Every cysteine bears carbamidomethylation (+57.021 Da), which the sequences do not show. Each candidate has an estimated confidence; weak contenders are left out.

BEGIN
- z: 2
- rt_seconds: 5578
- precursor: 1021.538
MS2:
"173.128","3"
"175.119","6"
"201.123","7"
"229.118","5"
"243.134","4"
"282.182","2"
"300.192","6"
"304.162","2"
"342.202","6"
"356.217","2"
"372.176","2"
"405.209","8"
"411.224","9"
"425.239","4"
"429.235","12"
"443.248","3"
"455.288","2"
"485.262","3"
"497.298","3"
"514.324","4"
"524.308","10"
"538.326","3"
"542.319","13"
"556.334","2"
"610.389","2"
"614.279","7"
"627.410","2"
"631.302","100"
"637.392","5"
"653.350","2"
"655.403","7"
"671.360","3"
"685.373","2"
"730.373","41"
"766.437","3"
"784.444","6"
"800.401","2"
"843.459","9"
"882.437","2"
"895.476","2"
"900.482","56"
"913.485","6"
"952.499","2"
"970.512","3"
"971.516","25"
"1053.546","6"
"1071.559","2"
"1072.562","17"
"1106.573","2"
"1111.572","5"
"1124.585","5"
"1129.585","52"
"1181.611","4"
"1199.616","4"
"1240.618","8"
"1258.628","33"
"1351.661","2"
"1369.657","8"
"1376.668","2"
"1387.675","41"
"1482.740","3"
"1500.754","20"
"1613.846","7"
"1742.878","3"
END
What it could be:
1. SLVELLEEGTAGIVPETER: 0.99
Chemical formula: C88H148N22O33 | Calculated monoisotopic mass: 2041.0579 Da | Protein: CMP/dCMP-type deaminase domain-containing protein (SMACR_00718, A0A8S9A6B5) | Location: 193-211 | Protein's organism: Sordaria macrospora | Observed mass: 2041.061 Da
What each peak is:
  173.128 a2
  175.119 y1
  201.123 b2
  229.118 internal-VE
  243.134 internal-EL
  282.182 b3-H2O
  300.192 b3
  304.162 y2
  342.202 internal-LVE
  356.217 internal-ELL
  372.176 internal-LEE
  405.209 y3
  411.224 b4-H2O
  429.235 b4
  455.288 internal-LVEL
  485.262 internal-ELLE
  514.324 a5
  524.308 b5-H2O
  542.319 b5
  614.279 y5-NH3
  627.410 a6
  631.302 y5
  637.392 b6-H2O
  655.403 b6
  730.373 y6
  766.437 b7-H2O
  784.444 b7
  843.459 y7
  895.476 b8-H2O
  900.482 y8
  913.485 b8
  952.499 b9-H2O
  970.512 b9
  971.516 y9
  1053.546 b10-H2O
  1071.559 b10
  1072.562 y10
  1111.572 y11-H2O
  1124.585 b11-H2O
  1129.585 y11
  1181.611 b12-H2O
  1199.616 b12
  1240.618 y12-H2O
  1258.628 y12
  1369.657 y13-H2O
  1387.675 y13
  1482.740 y14-H2O
  1500.754 y14
  1613.846 y15
  1742.878 y16

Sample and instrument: The sample was sourced from Sordaria macrospora. Conditions of this sample: strain: R19027 (wild type); genotype: wild type; genome: PRJNA391581; material: mycelium; time: 7 days; medium: BMM liquid medium; method: trypsin digestion, pH 8. The peptides come from proteins digested with trypsin.